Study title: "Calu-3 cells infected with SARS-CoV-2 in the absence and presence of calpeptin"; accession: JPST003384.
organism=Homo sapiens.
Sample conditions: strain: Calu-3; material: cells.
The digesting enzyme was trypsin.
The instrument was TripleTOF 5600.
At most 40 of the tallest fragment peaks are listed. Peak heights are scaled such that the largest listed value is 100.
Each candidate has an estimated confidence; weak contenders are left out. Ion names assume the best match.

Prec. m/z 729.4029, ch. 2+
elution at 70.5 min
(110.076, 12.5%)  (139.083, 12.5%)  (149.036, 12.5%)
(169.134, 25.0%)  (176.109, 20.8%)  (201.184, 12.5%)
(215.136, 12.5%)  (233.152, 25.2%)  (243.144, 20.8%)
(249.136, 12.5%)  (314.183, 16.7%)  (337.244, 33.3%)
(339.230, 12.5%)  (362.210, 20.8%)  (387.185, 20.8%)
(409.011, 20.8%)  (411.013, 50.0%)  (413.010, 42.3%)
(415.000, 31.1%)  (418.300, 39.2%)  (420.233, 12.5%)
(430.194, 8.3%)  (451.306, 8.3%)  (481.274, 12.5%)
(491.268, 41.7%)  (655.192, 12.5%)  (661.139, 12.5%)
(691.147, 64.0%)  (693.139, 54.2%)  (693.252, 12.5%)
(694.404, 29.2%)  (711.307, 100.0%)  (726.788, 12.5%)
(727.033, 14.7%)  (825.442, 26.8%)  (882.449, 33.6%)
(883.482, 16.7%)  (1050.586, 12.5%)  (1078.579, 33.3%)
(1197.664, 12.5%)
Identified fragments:
215.136	y2-H2O
233.152	y2
362.210	y3-H2O
418.300	b1
694.404	b3
825.442	b4
1050.586	a7
1078.579	b7
Call: (itraq8)-IFEMGPVFTL
Probability correct: 99%
Modified residues: an iTRAQ 8-plex tag on the N-terminus; Molecular formula: C63[13C]7H108N13[15N]O17S; Intensity explained: 20%; Bond coverage: 5 of 9; Taxon: Homo sapiens; Precursor neutral mass: 1456.791 Da; Residues whose order the peaks leave open: F2-E3, G5-V7, T9-L10